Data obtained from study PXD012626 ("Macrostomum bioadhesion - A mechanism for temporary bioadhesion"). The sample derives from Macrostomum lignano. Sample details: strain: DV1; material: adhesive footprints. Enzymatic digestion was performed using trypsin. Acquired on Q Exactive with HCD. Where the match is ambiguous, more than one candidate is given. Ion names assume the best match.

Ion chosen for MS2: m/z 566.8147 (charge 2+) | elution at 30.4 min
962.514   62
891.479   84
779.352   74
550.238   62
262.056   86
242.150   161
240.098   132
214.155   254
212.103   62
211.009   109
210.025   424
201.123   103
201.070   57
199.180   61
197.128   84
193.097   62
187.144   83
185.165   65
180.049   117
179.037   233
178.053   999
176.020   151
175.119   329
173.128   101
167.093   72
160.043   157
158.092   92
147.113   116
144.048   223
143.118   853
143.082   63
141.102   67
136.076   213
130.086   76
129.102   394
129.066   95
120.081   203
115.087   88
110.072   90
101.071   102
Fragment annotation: 129.102 y1-H2O | 130.086 y1-NH3 | 143.118 a1 | 147.113 y1 | 214.155 a2 | 242.150 b2 | 891.479 y9 | 962.514 y10
Ranking:
1. [Carbamidomethyl]-IAASALSDISK [low, 40%]
2. anything else [low, 60%]
Neutral mass: 1131.615 Da